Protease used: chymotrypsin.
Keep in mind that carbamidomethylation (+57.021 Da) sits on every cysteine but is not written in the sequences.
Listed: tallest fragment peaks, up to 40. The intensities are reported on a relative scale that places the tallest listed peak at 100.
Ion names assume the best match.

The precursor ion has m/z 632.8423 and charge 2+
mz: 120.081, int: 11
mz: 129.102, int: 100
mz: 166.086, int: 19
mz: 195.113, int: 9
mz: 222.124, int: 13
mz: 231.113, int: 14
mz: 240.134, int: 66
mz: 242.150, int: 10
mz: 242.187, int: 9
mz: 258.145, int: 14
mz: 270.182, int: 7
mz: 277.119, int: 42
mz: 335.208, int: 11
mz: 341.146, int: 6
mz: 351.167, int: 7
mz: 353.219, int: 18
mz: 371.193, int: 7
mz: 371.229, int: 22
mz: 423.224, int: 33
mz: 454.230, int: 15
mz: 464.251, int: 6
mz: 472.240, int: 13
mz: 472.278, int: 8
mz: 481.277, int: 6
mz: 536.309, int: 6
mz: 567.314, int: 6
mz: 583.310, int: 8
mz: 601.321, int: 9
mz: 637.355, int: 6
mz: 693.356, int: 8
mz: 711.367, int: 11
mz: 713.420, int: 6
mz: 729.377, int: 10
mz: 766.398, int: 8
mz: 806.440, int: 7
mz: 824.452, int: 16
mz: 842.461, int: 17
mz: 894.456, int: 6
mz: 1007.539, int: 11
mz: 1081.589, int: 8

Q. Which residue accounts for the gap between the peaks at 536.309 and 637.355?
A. Gap of 101.046 observed, consistent with residue mass 101.048 for threonine (T).

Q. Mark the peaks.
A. [(166.086, "y1"), (423.224, "y3"), (536.309, "y4"), (637.355, "y5"), (766.398, "y6"), (894.456, "y7"), (1007.539, "y8"), (258.145, "b2"), (371.229, "b3"), (729.377, "b6"), (842.461, "b7"), (277.119, "y2-H2O"), (240.134, "b2-H2O"), (353.219, "b3-H2O"), (481.277, "b4-H2O"), (711.367, "b6-H2O"), (824.452, "b7-H2O"), (1081.589, "b9-H2O"), (242.150, "LQ internal"), (242.187, "KL internal"), (371.193, "LQE internal"), (472.240, "LQET internal"), (472.278, "ETIK internal"), (120.081, "immonium F")]

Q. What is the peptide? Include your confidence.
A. EKLQETIKEF
Confidence: 0.99

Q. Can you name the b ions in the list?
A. b2, b3, b6 and b7.

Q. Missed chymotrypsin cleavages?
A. The number of missed sites is 1: after L3.

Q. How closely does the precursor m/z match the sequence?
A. The calculated m/z is 632.8428, so the error is -0.8 ppm.